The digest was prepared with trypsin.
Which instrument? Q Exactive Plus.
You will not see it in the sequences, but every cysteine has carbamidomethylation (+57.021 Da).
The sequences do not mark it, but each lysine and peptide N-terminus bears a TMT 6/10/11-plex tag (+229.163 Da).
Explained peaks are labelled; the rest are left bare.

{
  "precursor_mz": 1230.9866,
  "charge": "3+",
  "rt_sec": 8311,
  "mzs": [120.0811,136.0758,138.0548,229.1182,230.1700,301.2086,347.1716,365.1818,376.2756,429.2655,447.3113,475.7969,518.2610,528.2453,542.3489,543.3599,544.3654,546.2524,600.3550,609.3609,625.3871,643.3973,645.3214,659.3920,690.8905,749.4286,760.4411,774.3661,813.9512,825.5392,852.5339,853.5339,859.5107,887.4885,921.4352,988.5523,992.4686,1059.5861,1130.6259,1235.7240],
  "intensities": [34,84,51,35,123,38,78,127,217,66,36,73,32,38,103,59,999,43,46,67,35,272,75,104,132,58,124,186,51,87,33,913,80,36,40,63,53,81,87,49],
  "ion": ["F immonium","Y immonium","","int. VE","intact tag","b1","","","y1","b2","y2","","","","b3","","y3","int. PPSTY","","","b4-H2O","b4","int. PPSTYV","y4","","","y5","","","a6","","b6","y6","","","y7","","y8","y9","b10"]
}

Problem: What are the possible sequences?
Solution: AQLTPLPPSTYVEFAVAATDCVAAEVTDPAK (confident, 99%)

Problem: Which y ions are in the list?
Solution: y1, y2, y3, y4, y5, y6, y7, y8 and y9.